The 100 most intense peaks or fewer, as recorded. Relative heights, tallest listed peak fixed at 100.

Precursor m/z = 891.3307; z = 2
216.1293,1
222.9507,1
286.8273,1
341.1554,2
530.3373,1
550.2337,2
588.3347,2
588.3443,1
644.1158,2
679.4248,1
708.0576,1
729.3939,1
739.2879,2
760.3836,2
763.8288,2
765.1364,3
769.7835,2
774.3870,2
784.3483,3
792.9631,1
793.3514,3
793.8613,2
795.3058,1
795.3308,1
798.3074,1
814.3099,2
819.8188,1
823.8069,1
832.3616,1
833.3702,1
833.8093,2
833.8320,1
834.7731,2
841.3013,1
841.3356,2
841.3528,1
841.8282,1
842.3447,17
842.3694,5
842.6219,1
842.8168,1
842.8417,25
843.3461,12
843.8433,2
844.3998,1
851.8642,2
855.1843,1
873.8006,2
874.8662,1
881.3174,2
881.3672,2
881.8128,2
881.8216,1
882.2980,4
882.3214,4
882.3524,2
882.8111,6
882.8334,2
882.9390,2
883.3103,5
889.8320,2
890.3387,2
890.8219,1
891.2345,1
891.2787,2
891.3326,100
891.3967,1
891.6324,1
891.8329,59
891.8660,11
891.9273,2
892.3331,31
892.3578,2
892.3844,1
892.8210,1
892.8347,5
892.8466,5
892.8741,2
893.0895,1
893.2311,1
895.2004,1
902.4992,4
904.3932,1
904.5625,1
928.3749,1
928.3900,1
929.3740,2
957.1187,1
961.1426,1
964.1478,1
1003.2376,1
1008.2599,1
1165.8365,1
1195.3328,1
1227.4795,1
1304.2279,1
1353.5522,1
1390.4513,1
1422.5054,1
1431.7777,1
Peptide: ADS[Phospho]DS[Phospho]EDKGEESKPK
Reliability: 0.90
Other possibilities: none close
Mods: phosphorylation on S3 and phosphorylation on S5
Molecular formula: C64H106N18O37P2
Error: +1.5 ppm
Taxon: Homo sapiens
Labelled peaks:
* 588.33 = y5+
* 774.39 = y7+
* 902.50 = y8+
* 798.31 = y13++
* 765.14 = b6+
* 1008.26 = b8+
* 842.34 = precursor-H3PO4++
* 882.32 = precursor-H2O++
* 882.81 = precursor-NH3++
* 891.33 = precursor++
* 883.31 = precursor-NH3++ isotope
* 891.83 = precursor++ isotope
* 892.33 = precursor++ 2nd isotope

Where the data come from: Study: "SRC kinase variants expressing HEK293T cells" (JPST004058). Sample: Homo sapiens. Recorded for this sample: strain: HEK293T; material: cell lysate; extract: TiO2 phosphopeptide enrichment; genotype: GFP only (control). The proteins had been digested by trypsin.